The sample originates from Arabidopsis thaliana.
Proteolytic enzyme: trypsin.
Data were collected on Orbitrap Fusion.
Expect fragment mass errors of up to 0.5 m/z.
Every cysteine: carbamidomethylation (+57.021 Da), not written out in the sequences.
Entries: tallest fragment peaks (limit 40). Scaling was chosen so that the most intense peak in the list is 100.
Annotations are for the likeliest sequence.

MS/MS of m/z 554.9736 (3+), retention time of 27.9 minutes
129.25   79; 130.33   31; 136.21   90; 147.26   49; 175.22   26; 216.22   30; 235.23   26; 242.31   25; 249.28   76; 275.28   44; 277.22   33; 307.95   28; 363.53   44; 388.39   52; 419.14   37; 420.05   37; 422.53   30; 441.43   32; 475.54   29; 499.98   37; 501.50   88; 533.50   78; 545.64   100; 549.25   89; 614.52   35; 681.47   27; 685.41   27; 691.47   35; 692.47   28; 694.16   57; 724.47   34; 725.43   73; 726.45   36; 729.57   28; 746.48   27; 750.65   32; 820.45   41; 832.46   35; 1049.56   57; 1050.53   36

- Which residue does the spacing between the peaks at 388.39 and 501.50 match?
  Delta = 113.11; match: leucine or isoleucine (L/I) (residue mass 113.08).

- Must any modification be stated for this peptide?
  No, nothing to report.

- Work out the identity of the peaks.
  136.21 imm. Y, 549.25 prec-H2O^3, 501.50 y4, 249.28 a2, 694.16 y11^2, 1049.56 b8, 388.39 y3, 147.26 y1, 275.28 y2, 820.45 b6, 1050.53 b8+i, 691.47 b5, 614.52 y5, 277.22 b2, 750.65 y12^2, 422.53 y7^2, 307.95 y5^2, 729.57 y6

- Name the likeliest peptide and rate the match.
  YIREEENDLLIKK (confidence 0.99)

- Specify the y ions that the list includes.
  y1, y2, y3, y4, y5, y6, y7, y11 and y12.

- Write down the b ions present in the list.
  b2, b5, b6 and b8.